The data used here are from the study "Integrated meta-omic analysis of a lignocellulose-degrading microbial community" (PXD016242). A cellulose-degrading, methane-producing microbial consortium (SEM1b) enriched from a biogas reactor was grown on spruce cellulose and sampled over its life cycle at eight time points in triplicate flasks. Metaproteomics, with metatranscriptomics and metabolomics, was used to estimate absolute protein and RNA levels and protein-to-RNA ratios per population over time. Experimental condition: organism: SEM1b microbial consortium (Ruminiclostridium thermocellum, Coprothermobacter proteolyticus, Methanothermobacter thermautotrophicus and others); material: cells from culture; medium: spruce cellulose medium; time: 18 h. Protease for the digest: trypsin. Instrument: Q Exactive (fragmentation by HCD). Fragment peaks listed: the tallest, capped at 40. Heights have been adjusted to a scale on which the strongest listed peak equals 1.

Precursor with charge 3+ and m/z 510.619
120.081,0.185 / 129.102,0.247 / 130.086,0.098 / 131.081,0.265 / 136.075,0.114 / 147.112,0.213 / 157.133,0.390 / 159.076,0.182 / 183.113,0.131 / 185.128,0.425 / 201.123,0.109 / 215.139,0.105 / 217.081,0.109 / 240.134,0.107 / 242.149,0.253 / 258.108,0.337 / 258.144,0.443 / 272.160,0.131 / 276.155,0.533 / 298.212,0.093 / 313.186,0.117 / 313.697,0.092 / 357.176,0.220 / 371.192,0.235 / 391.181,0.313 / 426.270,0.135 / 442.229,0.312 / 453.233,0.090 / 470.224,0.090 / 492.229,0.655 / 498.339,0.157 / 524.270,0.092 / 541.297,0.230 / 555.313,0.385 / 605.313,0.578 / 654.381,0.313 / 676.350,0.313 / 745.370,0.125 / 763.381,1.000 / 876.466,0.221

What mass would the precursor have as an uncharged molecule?
1528.835 Da, the result of (m/z minus 1.00728) times 3.

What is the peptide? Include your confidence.
LAIQEVISALTDEK 99%

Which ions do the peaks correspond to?
y7 at 763.381, y4 at 492.229, y5 at 605.313, y2 at 276.155, y2-H2O at 258.144, b2 at 185.128, a2 at 157.133, b5 at 555.313, internal-QE at 258.108, b6 at 654.381, y3 at 391.181, y6 at 676.350, internal-AIQE at 442.229, internal-SA-CO at 131.081, internal-IQ at 242.149, y1-H2O at 129.102, internal-IQE at 371.192, y8 at 876.466, internal-QEV at 357.176, y1 at 147.112, internal-SA at 159.076, b4 at 426.270, internal-ISA at 272.160, internal-IS-H2O at 183.113, y7-H2O at 745.370, internal-AIQ at 313.186, internal-TD at 217.081, internal-IS at 201.123, internal-LT at 215.139, y1-NH3 at 130.086, b3 at 298.212

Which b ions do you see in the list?
b2, b3, b4, b5 and b6.

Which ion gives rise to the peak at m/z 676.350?
That's y6 at m/z 676.350, in other words the last 6 residues (ALTDEK), charge 1+.

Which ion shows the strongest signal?
mz=763.381; ion=y7; description=the last 7 residues (SALTDEK), charge 1+